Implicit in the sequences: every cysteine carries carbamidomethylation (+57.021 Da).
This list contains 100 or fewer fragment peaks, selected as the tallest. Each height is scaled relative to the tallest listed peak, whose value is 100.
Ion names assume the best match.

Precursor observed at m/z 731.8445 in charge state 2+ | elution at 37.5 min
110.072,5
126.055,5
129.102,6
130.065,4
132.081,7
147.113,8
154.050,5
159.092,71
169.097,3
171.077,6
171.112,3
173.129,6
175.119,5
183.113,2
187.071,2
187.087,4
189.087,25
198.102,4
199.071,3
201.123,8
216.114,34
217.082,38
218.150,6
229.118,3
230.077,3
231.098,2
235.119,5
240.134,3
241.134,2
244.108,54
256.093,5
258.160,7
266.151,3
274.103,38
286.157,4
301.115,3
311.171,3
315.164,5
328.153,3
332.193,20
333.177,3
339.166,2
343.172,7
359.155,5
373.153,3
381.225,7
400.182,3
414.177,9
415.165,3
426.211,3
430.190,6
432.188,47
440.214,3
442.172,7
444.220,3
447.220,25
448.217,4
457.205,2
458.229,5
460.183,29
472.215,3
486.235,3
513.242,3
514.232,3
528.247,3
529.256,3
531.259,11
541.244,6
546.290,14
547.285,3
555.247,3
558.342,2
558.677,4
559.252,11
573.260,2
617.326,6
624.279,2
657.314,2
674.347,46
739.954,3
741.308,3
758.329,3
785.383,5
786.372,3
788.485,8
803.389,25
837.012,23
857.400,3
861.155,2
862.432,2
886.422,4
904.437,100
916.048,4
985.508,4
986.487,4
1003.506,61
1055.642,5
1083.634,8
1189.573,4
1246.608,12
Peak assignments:
y9: 904.44
immonium W: 159.09
y10: 1003.51
int. GW: 244.11
a4: 432.19
y7: 674.35
b2: 217.08
b3: 274.10
int. GW-CO: 216.11
b4: 460.18
y4: 447.22
a2: 189.09
y8: 803.39
y3: 332.19
y5: 546.29
y12: 1246.61
a5: 531.26
b5: 559.25
y1: 147.11
y2-NH3: 201.12
b4-H2O: 442.17
int. WV-CO: 258.16
y1-H2O: 129.10
y6: 617.33
y2: 218.15
b5-H2O: 541.24
y4-NH3: 430.19
y8-H2O: 785.38
int. TEGA: 359.16
y3-NH3: 315.16
b3-H2O: 256.09
y9-H2O: 886.42
y10-NH3: 986.49
int. WV: 286.16
int. DNA: 301.12
int. AVDN: 400.18
int. DN: 230.08
int. EGW: 373.15
b2-H2O: 199.07
int. AV: 171.11
int. EG: 187.07
int. TE: 231.10
Proposed peptides:
1) SEGWVTEGAVDNAK (99%)
Modified residues: none
Monoisotopic mass: 1461.6736 Da
Intensity explained: 76%
Cleavages seen: 12 of 13
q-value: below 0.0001
From protein: SCP-2 sterol transfer family protein (MXAN_2963, Q1D851)
Protein positions: 48-61
Order taken from the database: S1-E2

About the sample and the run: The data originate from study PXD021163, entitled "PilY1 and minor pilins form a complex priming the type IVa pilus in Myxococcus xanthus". Sample from Myxococcus xanthus DK 1622. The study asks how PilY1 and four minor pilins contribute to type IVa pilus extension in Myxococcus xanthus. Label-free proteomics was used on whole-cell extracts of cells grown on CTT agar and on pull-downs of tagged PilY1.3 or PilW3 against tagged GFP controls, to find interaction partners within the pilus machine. The digesting enzyme was trypsin. Analysis was carried out on Q Exactive.